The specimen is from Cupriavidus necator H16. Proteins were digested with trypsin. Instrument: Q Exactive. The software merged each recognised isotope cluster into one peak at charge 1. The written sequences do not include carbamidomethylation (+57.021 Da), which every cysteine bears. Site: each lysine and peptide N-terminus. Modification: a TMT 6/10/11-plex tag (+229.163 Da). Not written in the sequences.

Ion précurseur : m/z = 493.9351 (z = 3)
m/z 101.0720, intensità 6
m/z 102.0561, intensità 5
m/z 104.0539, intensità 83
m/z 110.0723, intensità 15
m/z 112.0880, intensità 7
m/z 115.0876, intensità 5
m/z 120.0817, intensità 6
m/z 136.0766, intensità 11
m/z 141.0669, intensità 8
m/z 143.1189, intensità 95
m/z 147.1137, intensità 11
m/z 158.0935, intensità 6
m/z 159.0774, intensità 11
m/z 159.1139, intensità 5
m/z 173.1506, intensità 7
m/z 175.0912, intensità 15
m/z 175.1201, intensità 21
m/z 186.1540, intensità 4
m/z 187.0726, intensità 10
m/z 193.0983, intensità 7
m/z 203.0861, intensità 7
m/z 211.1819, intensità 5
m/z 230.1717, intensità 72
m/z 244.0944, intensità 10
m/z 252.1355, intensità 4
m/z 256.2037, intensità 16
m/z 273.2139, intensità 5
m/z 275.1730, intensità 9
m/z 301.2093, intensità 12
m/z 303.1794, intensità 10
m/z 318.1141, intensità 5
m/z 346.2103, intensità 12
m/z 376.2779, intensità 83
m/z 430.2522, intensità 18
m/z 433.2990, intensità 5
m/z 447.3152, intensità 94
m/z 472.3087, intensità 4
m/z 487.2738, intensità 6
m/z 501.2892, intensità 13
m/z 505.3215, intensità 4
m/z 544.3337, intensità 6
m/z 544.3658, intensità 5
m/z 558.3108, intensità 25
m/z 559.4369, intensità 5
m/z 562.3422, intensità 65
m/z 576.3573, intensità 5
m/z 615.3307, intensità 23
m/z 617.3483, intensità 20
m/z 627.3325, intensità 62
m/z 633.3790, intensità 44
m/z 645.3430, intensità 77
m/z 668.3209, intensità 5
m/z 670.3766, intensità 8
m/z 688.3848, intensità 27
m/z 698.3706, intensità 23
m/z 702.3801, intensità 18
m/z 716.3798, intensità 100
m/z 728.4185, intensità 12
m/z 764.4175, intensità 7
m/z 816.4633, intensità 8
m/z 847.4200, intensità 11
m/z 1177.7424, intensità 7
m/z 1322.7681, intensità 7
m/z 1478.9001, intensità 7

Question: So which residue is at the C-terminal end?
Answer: Lysine (K).

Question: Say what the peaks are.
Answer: 376.2779 is y(1) +K, 447.3152 is y(2) +A, 562.3422 is y(3) +D, 633.3790 is y(4) +A, 764.4175 is y(5) +M, 301.2093 is b(1) +A, 430.2522 is b(2) +E, 501.2892 is b(3) +A, 558.3108 is b(4) +G, 645.3430 is b(5) +S, 716.3798 is b(6) +A, 847.4200 is b(7) +M, 544.3337 is y(3)-H2O, 627.3325 is b(5)-H2O, 698.3706 is b(6)-H2O, 273.2139 is a(1), 617.3483 is a(5), 688.3848 is a(6), 141.0669 is internal-SA-H2O, 159.0774 is internal-SA, 175.0912 is internal-AM-CO, 187.0726 is internal-AD, 203.0861 is internal-AM, 318.1141 is internal-MAD, 102.0561 is immonium E, 104.0539 is immonium M, 230.1717 is intact tag

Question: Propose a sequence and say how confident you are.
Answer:
1. AEAGSAMADAK: very strong, 99%

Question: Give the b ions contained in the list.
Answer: b1, b2, b3, b4, b5, b6 and b7.

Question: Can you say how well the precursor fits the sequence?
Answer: The calculated value is m/z 493.9341, and the resulting error is +2.0 ppm.

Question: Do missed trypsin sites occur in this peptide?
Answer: No, none.

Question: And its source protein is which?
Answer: LIPOPROTEIN (H16_A3341, Q0K6G1), residues 79 to 89.